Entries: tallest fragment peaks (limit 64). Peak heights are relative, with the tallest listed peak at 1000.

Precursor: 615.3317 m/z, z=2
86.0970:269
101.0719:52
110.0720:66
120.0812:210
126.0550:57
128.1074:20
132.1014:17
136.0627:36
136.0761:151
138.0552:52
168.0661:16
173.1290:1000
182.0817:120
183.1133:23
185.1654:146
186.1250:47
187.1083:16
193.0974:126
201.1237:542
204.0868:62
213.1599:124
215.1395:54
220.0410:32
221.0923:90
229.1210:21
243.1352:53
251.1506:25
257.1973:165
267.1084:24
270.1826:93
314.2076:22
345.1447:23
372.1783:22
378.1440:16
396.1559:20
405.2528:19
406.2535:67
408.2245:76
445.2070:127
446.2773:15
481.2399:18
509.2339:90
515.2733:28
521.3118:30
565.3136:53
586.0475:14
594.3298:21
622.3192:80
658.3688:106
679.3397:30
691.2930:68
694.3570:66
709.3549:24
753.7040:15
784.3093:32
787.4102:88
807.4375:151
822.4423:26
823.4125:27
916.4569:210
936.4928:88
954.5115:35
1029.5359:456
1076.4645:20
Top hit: TVIEEHLGKFG
Confidence: 98%
PTMs: none; Calculated mass: 1228.6452 Da; Precursor mass error: +3.0 ppm; Matched intensity: 64%; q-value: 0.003; From protein: Ribosomal protein uL30-like (RPL7L1, Q6DKI1); Residues: 180-190; Protein's organism: Homo sapiens; Measured neutral mass: 1228.649 Da; Residues the ladder does not order: T1-V2, G8-G11
Fragment ions: y(4) = 408.2245, y(5) +L = 521.3118, y(6) +H = 658.3688, y(7) +E = 787.4102, y(8) +E = 916.4569, y(9) +I = 1029.5359, y(9)++ = 515.2733, b(2) +TV = 201.1237, b(3) +I = 314.2076, b(6) +EEH = 709.3549, b(7) +L = 822.4423, b(2)-H2O = 183.1133, a(2) = 173.1290, int. VI-CO = 185.1654, int. GK = 186.1250, int. VI = 213.1599, int. IE-CO = 215.1395, int. IE = 243.1352, int. HL = 251.1506, int. EH = 267.1084, int. IEE = 372.1783, int. LGKF = 446.2773, int. IEEH = 509.2339, imm(L/I) = 86.0970, imm(H) = 110.0720, imm(F) = 120.0812

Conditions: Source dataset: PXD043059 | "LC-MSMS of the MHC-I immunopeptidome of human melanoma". Taxon: Homo sapiens. Experimental condition: extract: MHC class I immunoprecipitated peptides. The samples were not digested with a protease. The peptides were measured on orbitrap.